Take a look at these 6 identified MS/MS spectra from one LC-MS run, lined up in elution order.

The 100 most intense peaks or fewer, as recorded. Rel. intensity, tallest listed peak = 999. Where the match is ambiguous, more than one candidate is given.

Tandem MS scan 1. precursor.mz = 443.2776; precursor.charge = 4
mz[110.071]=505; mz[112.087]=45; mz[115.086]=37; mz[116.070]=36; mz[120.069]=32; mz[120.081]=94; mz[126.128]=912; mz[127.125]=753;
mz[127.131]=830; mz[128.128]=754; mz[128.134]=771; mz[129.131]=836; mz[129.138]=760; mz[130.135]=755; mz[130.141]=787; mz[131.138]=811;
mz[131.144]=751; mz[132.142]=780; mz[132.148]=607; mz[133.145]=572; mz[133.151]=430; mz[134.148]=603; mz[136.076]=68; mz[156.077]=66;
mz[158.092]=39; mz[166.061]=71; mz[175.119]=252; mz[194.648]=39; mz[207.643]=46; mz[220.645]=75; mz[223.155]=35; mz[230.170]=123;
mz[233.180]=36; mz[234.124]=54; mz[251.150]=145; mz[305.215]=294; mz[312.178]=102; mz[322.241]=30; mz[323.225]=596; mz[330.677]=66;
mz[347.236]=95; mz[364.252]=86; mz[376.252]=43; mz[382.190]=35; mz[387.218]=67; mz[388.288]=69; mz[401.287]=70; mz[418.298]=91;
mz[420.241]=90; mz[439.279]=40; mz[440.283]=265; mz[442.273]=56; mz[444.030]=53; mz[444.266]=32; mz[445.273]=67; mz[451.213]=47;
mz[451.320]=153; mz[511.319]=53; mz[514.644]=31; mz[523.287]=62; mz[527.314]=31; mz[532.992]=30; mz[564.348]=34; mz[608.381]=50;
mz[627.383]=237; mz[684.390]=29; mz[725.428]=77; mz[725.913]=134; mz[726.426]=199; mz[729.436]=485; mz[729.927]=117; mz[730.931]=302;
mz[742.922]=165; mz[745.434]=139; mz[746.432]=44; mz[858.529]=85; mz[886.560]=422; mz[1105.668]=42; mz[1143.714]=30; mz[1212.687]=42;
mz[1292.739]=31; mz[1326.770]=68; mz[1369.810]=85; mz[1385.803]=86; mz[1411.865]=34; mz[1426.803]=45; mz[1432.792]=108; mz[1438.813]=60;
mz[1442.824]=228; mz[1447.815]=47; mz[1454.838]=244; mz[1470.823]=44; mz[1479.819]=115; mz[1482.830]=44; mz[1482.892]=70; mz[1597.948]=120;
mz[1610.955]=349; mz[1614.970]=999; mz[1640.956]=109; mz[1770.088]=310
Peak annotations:
175.119 → y_1 +R
401.287 → y_3 +LI
627.383 → y_5 +PE
1143.714 → b_4
1369.810 → b_6 +PE
1482.892 → b_7 +L
158.092 → y_1-NH3
1770.088 → p
112.087 → imm. R-NH3
136.076 → imm. Y
305.215 → whole tag
126.128 → tag reporter
127.125 → tag reporter
127.131 → tag reporter
128.128 → tag reporter
128.134 → tag reporter
129.131 → tag reporter
129.138 → tag reporter
130.135 → tag reporter
130.141 → tag reporter
131.138 → tag reporter
131.144 → tag reporter
132.142 → tag reporter
132.148 → tag reporter
133.145 → tag reporter
133.151 → tag reporter
134.148 → tag reporter
Match: [TMTpro]-K[TMTpro]SYRPELIR
Probability correct: 90%
Elemental formula: C68[13C]14H138N18[15N]4O20
Precursor mass error: +0.2 ppm

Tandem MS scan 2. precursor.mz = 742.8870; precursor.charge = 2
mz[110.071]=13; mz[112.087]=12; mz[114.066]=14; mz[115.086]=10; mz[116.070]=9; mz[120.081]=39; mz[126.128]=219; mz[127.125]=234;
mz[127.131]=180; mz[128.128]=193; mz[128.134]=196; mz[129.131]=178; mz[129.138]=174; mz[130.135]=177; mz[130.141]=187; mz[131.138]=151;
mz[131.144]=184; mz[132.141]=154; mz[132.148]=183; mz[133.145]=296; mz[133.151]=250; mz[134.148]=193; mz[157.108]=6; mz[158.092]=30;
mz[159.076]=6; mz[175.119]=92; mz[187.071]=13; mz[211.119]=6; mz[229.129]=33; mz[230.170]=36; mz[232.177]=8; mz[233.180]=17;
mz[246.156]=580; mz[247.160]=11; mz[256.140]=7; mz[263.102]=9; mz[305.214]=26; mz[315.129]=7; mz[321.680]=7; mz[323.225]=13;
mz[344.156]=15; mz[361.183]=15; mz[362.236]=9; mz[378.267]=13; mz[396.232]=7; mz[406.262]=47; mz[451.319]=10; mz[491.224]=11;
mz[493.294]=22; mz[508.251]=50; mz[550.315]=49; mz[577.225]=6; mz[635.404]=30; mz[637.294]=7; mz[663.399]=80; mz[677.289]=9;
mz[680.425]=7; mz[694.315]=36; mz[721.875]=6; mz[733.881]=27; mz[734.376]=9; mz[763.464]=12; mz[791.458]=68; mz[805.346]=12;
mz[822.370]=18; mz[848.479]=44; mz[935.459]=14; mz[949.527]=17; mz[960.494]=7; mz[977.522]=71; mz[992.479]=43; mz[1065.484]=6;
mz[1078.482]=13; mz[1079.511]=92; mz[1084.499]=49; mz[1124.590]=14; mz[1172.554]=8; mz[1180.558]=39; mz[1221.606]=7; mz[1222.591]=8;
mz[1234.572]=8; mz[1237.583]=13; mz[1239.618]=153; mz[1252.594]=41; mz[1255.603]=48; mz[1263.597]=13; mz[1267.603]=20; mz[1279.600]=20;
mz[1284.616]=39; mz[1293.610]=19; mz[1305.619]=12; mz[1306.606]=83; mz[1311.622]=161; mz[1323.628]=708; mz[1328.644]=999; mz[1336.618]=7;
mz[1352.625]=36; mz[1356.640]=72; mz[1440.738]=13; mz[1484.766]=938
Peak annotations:
175.119 → y_1 +R
246.156 → y_2 +A
361.183 → y_3 +D
508.251 → y_4 +F
637.294 → y_5 +E
694.315 → y_6 +G
822.370 → y_7 +Q
935.459 → y_8 +L
992.479 → y_9 +G
1079.511 → y_10 +S
406.262 → b_1 +[TMTpro]-T
493.294 → b_2 +S
550.315 → b_3 +G
663.399 → b_4 +L
791.458 → b_5 +Q
848.479 → b_6 +G
977.522 → b_7 +E
1124.590 → b_8 +F
1239.618 → b_9 +D
157.108 → y_1-H2O
158.092 → y_1-NH3
229.129 → y_2-NH3
344.156 → y_3-NH3
491.224 → y_4-NH3
677.289 → y_6-NH3
805.346 → y_7-NH3
960.494 → b_7-NH3
1221.606 → b_9-H2O
1222.591 → b_9-NH3
378.267 → a_1
635.404 → a_4
763.464 → a_5
949.527 → a_7
733.881 → p-H2O^2+
1484.766 → p
315.129 → internal QGE
112.087 → imm. R-NH3
120.081 → imm. F
305.214 → whole tag
126.128 → tag reporter
127.125 → tag reporter
127.131 → tag reporter
128.128 → tag reporter
128.134 → tag reporter
129.131 → tag reporter
129.138 → tag reporter
130.135 → tag reporter
130.141 → tag reporter
131.138 → tag reporter
131.144 → tag reporter
132.141 → tag reporter
132.148 → tag reporter
133.145 → tag reporter
133.151 → tag reporter
134.148 → tag reporter
247.160 → y_2 M+1
Match: [TMTpro]-TSGLQGEFDAR
Probability correct: 99%
Elemental formula: C57[13C]7H102N16[15N]2O22
Precursor mass error: +0.2 ppm

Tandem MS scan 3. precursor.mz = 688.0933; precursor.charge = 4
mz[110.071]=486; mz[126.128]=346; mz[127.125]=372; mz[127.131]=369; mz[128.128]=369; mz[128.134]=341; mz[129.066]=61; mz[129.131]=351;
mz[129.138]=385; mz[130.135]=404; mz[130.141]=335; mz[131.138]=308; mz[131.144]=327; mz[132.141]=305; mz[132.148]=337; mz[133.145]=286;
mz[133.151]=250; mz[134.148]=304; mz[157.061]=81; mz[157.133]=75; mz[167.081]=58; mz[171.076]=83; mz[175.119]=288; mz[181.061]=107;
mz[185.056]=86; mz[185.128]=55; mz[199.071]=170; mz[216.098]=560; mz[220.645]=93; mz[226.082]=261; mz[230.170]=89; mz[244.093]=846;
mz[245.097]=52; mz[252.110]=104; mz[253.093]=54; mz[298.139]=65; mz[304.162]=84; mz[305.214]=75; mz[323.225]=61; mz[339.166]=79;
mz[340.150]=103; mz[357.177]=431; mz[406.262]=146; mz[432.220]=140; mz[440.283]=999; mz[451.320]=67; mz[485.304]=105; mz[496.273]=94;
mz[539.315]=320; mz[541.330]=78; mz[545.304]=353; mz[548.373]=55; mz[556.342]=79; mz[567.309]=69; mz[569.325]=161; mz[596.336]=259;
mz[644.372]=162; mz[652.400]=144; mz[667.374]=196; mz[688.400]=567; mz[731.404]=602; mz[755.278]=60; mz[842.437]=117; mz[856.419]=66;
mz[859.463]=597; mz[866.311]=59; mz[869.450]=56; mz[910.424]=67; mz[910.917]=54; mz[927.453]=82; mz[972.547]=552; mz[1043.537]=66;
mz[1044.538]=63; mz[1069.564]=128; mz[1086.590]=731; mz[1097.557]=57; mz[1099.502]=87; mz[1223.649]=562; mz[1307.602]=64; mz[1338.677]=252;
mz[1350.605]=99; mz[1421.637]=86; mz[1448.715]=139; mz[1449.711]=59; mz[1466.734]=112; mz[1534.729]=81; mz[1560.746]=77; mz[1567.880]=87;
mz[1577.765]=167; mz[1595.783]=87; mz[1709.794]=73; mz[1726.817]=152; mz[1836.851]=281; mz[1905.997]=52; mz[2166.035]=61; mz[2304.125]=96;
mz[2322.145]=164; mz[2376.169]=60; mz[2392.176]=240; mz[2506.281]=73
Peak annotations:
175.119 → y_1 +R
304.162 → y_2 +E
432.220 → y_3 +Q
545.304 → y_4 +L
644.372 → y_5 +V
731.404 → y_6 +S
859.463 → y_7 +Q
972.547 → y_8 +L
1086.590 → y_9 +N
1223.649 → y_10 +H
1338.677 → y_11 +D
1466.734 → y_12 +Q
1595.783 → y_13 +E
1726.817 → y_14 +M
842.437 → y_7-NH3
1069.564 → y_9-NH3
1448.715 → y_12-H2O
1577.765 → y_13-H2O
1709.794 → y_14-NH3
1836.851 → y_15-H2O
157.133 → internal LA-CO
185.128 → internal LA
216.098 → internal QS
244.093 → internal QD
252.110 → internal HN
253.093 → internal DH
110.071 → imm. H
305.214 → whole tag
126.128 → tag reporter
127.125 → tag reporter
127.131 → tag reporter
128.128 → tag reporter
128.134 → tag reporter
129.131 → tag reporter
129.138 → tag reporter
130.135 → tag reporter
130.141 → tag reporter
131.138 → tag reporter
131.144 → tag reporter
132.141 → tag reporter
132.148 → tag reporter
133.145 → tag reporter
133.151 → tag reporter
134.148 → tag reporter
245.097 → internal QD M+1
1449.711 → y_12-H2O M+1
Match: [TMTpro]-NELAYQMEQDHNLQSVLQER
Probability correct: 99%
Elemental formula: C110[13C]7H186N32[15N]2O40S
Precursor mass error: -0.8 ppm

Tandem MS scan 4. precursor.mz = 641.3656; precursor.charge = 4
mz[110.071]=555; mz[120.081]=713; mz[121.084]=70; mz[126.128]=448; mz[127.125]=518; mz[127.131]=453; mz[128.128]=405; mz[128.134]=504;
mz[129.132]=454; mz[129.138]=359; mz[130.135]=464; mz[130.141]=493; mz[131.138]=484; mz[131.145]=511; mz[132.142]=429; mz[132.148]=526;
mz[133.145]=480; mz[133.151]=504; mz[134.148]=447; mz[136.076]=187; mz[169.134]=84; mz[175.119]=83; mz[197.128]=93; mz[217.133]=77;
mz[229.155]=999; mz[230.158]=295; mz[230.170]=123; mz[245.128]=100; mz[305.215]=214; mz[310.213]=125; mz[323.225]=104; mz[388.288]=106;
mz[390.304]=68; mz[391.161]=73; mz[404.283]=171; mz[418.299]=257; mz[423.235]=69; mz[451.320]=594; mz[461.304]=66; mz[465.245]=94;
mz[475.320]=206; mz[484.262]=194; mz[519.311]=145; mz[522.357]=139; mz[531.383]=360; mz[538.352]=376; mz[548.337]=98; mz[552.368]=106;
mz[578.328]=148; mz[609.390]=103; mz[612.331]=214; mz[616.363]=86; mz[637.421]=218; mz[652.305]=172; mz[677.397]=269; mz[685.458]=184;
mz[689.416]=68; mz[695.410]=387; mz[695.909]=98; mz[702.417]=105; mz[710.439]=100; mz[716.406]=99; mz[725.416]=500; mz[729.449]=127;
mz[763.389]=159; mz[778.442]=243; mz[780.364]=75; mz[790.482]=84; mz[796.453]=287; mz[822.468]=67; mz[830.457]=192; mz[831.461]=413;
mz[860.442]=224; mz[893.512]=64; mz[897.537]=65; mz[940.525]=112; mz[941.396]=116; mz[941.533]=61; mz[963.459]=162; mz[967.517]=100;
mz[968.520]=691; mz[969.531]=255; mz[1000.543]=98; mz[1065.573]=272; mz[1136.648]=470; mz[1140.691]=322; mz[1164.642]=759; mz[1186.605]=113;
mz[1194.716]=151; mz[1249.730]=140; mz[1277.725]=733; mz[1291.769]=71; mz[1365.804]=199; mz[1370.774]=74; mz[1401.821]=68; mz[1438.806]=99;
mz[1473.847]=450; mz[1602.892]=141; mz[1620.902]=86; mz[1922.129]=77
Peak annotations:
175.119 → y_1 +R
716.406 → y_7
418.299 → b_1 +[TMTpro]-L
531.383 → b_2 +L
1194.716 → b_8
1291.769 → b_9 +P
1438.806 → b_10 +M[Oxidation]
390.304 → a_1
110.071 → imm. H
305.215 → whole tag
126.128 → tag reporter
127.125 → tag reporter
127.131 → tag reporter
128.128 → tag reporter
128.134 → tag reporter
129.132 → tag reporter
129.138 → tag reporter
130.135 → tag reporter
130.141 → tag reporter
131.138 → tag reporter
131.145 → tag reporter
132.142 → tag reporter
132.148 → tag reporter
133.145 → tag reporter
133.151 → tag reporter
134.148 → tag reporter
Match: [TMTpro]-LLIQVGHEPM[Oxidation]PPTLGTNVLGR
Probability correct: 90%
Elemental formula: C108[13C]7H193N29[15N]2O32S
Precursor mass error: +0.3 ppm
Probably co-isolated: [TMTpro]-IIPGFM[Oxidation]C[Carbamidomethyl]QGGDFTR, 3+, precursor 640.32. Ions: y_3 423.235, y_6 652.305, b_4 685.458, y_7 780.364

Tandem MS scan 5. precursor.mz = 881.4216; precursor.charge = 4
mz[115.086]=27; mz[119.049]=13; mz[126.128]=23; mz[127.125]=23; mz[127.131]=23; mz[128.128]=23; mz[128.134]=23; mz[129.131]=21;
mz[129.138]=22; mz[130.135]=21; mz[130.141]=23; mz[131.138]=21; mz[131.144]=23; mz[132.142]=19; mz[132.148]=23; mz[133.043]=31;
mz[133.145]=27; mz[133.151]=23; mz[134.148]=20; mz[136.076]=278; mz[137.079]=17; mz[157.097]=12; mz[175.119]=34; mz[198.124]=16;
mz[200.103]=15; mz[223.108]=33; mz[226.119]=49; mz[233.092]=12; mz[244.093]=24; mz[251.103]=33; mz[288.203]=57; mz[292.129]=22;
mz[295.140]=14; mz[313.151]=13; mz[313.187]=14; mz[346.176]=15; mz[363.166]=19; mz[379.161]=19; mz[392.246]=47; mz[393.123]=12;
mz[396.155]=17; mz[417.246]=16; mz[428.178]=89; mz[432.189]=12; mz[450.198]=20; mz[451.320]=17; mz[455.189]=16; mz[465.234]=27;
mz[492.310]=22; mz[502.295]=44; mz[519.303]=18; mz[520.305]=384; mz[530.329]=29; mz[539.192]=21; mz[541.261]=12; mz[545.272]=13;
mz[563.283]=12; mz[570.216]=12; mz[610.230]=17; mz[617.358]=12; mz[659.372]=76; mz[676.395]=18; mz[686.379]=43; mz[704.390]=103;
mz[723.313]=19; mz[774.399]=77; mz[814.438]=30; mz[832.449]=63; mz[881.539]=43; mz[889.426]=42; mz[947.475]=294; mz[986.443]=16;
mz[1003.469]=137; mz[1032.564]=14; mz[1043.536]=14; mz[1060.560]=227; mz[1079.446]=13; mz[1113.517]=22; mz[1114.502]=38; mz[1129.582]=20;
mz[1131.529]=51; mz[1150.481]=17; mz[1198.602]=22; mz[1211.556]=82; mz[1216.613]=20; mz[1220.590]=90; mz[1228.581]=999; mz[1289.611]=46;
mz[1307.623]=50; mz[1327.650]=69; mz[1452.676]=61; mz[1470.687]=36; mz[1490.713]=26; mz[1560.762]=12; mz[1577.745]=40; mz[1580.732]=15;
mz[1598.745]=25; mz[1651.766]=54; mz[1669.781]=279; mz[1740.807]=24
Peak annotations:
175.119 → y_1 +R
288.203 → y_2 +L
417.246 → y_3 +E
530.329 → y_4 +L
659.372 → y_5 +E
774.399 → y_6 +D
889.426 → y_7 +D
1003.469 → y_8 +N
1131.529 → y_9 +Q
1228.581 → y_10 +P
1327.650 → y_11 +V
1490.713 → y_12 +Y
1577.745 → y_13 +S
1740.807 → y_14 +Y
392.246 → b_1 +[TMTpro]-S
520.305 → b_2 +Q
617.358 → b_3 +P
704.390 → b_4 +S
832.449 → b_5 +Q
947.475 → b_6 +D
1060.560 → b_7 +L
1220.590 → b_8 +C[Carbamidomethyl]
1307.623 → b_9 +S
1470.687 → b_10 +Y
1598.745 → b_11 +Q
1669.781 → b_12 +A
986.443 → y_8-NH3
1113.517 → y_9-H2O
1114.502 → y_9-NH3
1211.556 → y_10-NH3
502.295 → b_2-H2O
686.379 → b_4-H2O
814.438 → b_5-H2O
1043.536 → b_7-NH3
1289.611 → b_9-H2O
1452.676 → b_10-H2O
1580.732 → b_11-H2O
1651.766 → b_12-H2O
492.310 → a_2
676.395 → a_4
1032.564 → a_7
198.124 → internal QP-CO
200.103 → internal QA
223.108 → internal SY-CO
226.119 → internal QP
233.092 → internal SY-H2O
244.093 → internal QD
251.103 → internal SY
292.129 → internal YQ
295.140 → internal QPS-H2O
313.151 → internal QPS
313.187 → internal QAL
363.166 → internal YQA
379.161 → internal SYQ
428.178 → internal PSQD
450.198 → internal SYQA
455.189 → internal PQND
539.192 → internal C[Carbamidomethyl]SYQ
541.261 → internal PSQDL
570.216 → internal PQNDD
133.043 → imm. C(cam)
136.076 → imm. Y
126.128 → tag reporter
127.125 → tag reporter
127.131 → tag reporter
128.128 → tag reporter
128.134 → tag reporter
129.131 → tag reporter
129.138 → tag reporter
130.135 → tag reporter
130.141 → tag reporter
131.138 → tag reporter
131.144 → tag reporter
132.142 → tag reporter
132.148 → tag reporter
133.145 → tag reporter
133.151 → tag reporter
134.148 → tag reporter
137.079 → imm. Y M+1
Match: [TMTpro]-SQPSQDLC[Carbamidomethyl]SYQALYSYVPQNDDELELR
Probability correct: 99%
Elemental formula: C146[13C]7H233N37[15N]2O54S
Precursor mass error: -0.2 ppm

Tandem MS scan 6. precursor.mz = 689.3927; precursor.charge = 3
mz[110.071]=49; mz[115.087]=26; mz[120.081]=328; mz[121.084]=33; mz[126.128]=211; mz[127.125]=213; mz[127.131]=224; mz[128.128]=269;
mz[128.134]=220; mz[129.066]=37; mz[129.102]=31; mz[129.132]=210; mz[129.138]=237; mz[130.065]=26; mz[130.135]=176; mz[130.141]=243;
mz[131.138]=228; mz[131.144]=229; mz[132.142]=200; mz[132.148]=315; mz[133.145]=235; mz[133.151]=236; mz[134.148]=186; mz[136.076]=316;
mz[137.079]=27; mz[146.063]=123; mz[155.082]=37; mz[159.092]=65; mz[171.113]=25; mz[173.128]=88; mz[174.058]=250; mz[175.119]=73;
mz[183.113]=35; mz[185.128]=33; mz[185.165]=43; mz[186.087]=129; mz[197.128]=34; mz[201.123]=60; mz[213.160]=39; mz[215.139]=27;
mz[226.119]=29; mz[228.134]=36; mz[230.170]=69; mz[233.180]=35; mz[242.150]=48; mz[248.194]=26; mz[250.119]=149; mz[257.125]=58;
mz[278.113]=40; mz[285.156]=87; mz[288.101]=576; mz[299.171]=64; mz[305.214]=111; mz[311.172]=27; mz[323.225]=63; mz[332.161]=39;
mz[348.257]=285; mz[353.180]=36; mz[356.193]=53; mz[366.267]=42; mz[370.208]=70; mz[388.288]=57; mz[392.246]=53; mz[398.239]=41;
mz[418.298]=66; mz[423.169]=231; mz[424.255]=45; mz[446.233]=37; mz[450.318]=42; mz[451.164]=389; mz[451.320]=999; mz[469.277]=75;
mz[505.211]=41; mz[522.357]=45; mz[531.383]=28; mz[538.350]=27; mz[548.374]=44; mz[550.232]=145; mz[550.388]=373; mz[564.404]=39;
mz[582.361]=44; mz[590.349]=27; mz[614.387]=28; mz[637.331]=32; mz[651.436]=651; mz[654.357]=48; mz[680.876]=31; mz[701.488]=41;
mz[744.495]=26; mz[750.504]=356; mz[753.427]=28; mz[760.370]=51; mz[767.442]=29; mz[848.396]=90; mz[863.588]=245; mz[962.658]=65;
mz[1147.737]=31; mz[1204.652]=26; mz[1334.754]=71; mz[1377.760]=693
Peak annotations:
451.320 → y_1 +K[TMTpro]
550.388 → y_2 +V
651.436 → y_3 +T
750.504 → y_4 +V
863.588 → y_5 +L
962.658 → y_6 +V
1147.737 → y_8 +GQ
174.058 → b_1 +[Acetyl]-M
288.101 → b_2 +N
451.164 → b_3 +Y
550.232 → b_4 +V
848.396 → b_7 +GQL
146.063 → a_1
423.169 → a_3
129.066 → internal AG
173.128 → internal VT-CO
183.113 → internal VT-H2O
185.128 → internal LA
185.165 → internal VL-CO
186.087 → internal GQ
201.123 → internal VT
213.160 → internal VL
228.134 → internal QV
242.150 → internal QL
250.119 → internal NY-CO
257.125 → internal AGQ
278.113 → internal NY
285.156 → internal VGQ
299.171 → internal GQL
356.193 → internal AGQV
370.208 → internal GQLA
398.239 → internal VGQL
136.076 → imm. Y
305.214 → whole tag
126.128 → tag reporter
127.125 → tag reporter
127.131 → tag reporter
128.128 → tag reporter
128.134 → tag reporter
129.132 → tag reporter
129.138 → tag reporter
130.135 → tag reporter
130.141 → tag reporter
131.138 → tag reporter
131.144 → tag reporter
132.142 → tag reporter
132.148 → tag reporter
133.145 → tag reporter
133.151 → tag reporter
134.148 → tag reporter
137.079 → imm. Y M+1
Match: [Acetyl]-MNYVGQLAGQVLVTVK[TMTpro]
Probability correct: 99%
Elemental formula: C87[13C]7H157N21[15N]2O26S
Precursor mass error: -0.2 ppm

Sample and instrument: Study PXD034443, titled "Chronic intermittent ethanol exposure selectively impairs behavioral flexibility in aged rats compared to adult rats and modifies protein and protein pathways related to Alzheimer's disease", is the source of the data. Material from Rattus norvegicus was analysed. Recorded for this sample: material: hippocampus; time: young adult (8 weeks old at start); tmt mix: ethanol gavage and water gavage rats; fraction: 16. Proteins were subjected to digestion with trypsin. Acquisition was done on Q Exactive HF.